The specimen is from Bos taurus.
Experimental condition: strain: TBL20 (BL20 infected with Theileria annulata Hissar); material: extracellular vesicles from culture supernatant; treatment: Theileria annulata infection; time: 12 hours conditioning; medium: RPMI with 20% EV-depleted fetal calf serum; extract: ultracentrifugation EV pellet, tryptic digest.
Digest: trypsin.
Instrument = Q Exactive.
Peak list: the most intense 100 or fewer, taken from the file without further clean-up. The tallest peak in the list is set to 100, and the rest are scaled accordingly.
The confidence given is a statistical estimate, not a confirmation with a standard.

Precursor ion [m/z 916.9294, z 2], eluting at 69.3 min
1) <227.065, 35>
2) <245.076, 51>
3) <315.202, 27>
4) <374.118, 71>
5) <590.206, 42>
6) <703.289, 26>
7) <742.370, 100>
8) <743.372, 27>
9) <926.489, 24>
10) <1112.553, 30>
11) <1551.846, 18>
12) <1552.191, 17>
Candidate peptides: {"(+42.01)-SDEFSLADALPENSPAK": "high"}
Mods: acetylation on the N-terminus; Theoretical neutral mass: 1831.8476 Da; Error: -1.8 ppm; Explained intensity: 93%; Backbone bonds with an ion: 6 of 16; Organism: Bos taurus; Measured neutral mass: 1831.844 Da; Residues whose order the peaks leave open: S1-D2, F4-L6, A7-D8, A9-L10, P11-S14, P15-K17
Ions assigned: 315.20 -> y3, 742.37 -> y7, 926.49 -> y9, 1112.55 -> y11, 245.08 -> b2, 374.12 -> b3, 227.07 -> b2-H2O, 590.21 -> b5-H2O, 703.29 -> b6-H2O, 743.37 -> y7 isotope